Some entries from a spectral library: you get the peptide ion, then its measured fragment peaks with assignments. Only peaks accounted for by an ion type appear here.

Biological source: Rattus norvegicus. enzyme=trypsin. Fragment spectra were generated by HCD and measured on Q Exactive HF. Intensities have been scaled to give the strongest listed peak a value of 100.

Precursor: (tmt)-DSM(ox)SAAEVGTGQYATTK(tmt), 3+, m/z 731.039
mz:101.071 int:9 [immonium Q]
mz:102.056 int:11 [immonium E]
mz:136.076 int:14 [immonium Y]
mz:159.077 int:15 [internal-SA]
mz:186.088 int:14 [internal-GQ]
mz:201.087 int:13 [internal-AE]
mz:207.113 int:4 [internal-YA-CO]
mz:230.171 int:19 [intact tag]
mz:235.109 int:3 [internal-YA]
mz:287.135 int:9 [internal-TGQ]
mz:344.157 int:9 [internal-GTGQ]
mz:376.276 int:50 [y1]
mz:397.736 int:4 [y5-H2O(2+)]
mz:461.765 int:4 [y6-H2O(2+)]
mz:477.324 int:50 [y2]
mz:578.373 int:88 [y3]
mz:579.265 int:6 [b3]
mz:631.401 int:9 [y4-H2O]
mz:649.411 int:100 [y4]
mz:666.294 int:11 [b4]
mz:673.337 int:6 [b5-CH4SO]
mz:737.337 int:29 [b5]
mz:744.371 int:5 [b6-CH4SO]
mz:794.462 int:7 [y5-H2O]
mz:808.373 int:33 [b6]
mz:812.475 int:59 [y5]
mz:873.416 int:18 [b7-CH4SO]
mz:909.418 int:5 [a7]
mz:937.415 int:76 [b7]
mz:972.485 int:12 [b8-CH4SO]
mz:997.549 int:16 [y7]
mz:1029.504 int:6 [b9-CH4SO]
mz:1036.482 int:42 [b8]
mz:1093.509 int:15 [b9]
mz:1137.611 int:5 [y9-H2O]
mz:1155.627 int:15 [y9]
mz:1194.556 int:7 [b10]
mz:1251.584 int:9 [b11]
mz:1379.629 int:5 [b12]
Reliability: firm, 99%